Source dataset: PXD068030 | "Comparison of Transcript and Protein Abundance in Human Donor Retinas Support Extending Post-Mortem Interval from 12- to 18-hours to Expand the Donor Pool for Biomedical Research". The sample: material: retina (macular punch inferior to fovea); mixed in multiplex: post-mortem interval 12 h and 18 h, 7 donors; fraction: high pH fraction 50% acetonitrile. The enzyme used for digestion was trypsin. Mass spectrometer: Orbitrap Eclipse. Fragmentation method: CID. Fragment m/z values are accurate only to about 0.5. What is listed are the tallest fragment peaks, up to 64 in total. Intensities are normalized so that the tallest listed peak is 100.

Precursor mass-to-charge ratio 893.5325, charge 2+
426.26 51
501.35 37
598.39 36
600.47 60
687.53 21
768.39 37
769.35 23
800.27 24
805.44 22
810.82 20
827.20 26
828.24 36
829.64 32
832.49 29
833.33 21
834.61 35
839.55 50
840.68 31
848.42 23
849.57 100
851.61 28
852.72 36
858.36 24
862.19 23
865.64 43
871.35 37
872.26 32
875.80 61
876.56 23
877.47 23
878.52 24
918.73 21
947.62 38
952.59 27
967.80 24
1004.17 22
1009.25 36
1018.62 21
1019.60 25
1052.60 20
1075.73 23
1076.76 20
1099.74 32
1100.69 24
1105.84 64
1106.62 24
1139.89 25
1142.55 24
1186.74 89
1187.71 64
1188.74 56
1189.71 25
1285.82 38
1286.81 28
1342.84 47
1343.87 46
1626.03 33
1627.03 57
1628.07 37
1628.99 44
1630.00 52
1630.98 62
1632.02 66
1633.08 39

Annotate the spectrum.
426.26 (y4), 501.35 (b2), 598.39 (y6), 600.47 (b3), 687.53 (b4), 768.39 (y8), 769.35 (y8 M+1), 834.61 (b5), 839.55 (y9), 840.68 (y9 M+1), 947.62 (b6), 952.59 (y10), 1018.62 (b7), 1075.73 (b8), 1099.74 (y11), 1100.69 (y11 M+1), 1186.74 (y12), 1187.71 (y12 M+1), 1285.82 (y13), 1286.81 (y13 M+1), 1342.84 (b11-H2O), 1343.87 (b11-H2O M+1)

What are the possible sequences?
[TMTpro]-PVVSFIAGLTAPPGR 99%

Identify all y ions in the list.
y4, y6, y8, y9, y10, y11, y12 and y13.

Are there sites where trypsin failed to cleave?
Missed sites: 0.

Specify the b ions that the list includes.
b2, b3, b4, b5, b6, b7 and b8.

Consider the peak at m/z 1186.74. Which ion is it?
m/z 1186.74 is assigned as y12, that is, the last 12 residues (SFIAGLTAPPGR), charge 1+.